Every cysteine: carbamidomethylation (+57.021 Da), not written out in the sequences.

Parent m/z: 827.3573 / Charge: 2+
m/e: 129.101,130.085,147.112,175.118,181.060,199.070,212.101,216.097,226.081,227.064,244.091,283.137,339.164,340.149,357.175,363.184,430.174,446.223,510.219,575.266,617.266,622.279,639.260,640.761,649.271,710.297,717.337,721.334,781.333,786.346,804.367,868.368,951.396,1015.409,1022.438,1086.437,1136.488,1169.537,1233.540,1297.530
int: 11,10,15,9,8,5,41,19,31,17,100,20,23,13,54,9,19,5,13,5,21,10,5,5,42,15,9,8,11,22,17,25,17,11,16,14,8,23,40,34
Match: QDLPNAM[Oxidation]SAAEM[Oxidation]TDK
Confidence: 99%
PTMs: oxidation on M7 and oxidation on M12
Formula: C65H108N18O28S2
Calculated monoisotopic mass: 1652.7022 Da
Precursor error: -1.3 ppm
From protein: ADP-ribosylation factor (Arf1, B7FR50)
Residues: 128-142
Protein's organism: Phaeodactylum tricornutum
Observed mass: 1652.700 Da
Stretches of unproven order: Q1-D2, P4-N5, T13-D14
Labelled peaks: {"b2": 244.091, "b3": 357.175, "y12++": 649.271, "PN internal": 212.101, "y12-CH4SO": 1233.540, "y12": 1297.530, "b2-H2O": 226.081, "y8": 868.368, "b3-H2O": 339.164, "b7": 786.346, "y12-CH4SO++": 617.266, "PNA internal": 283.137, "a2": 216.097, "PNAM[Oxidation] internal": 430.174, "y9-CH4SO": 951.396, "y8-CH4SO": 804.367, "b2-NH3": 227.064, "y10-CH4SO": 1022.438, "y1": 147.112, "y6": 710.297, "y10": 1086.437, "y4": 510.219, "b3-NH3": 340.149, "y1-H2O": 129.101, "y7": 781.333, "y9": 1015.409, "y1-NH3": 130.085, "b6-NH3": 622.279, "y3": 363.184, "y7-CH4SO": 717.337, "y11-CH4SO": 1136.488, "y5": 639.260, "y12-NH3++": 640.761, "y5-CH4SO": 575.266, "y4-CH4SO": 446.223}

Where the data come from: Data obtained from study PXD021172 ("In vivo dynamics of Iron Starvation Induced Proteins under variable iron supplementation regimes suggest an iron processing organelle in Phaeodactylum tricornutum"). The sample under study is from Phaeodactylum tricornutum. The sample: material: cells. Digest: trypsin. Mass spectrometer: Q Exactive Plus.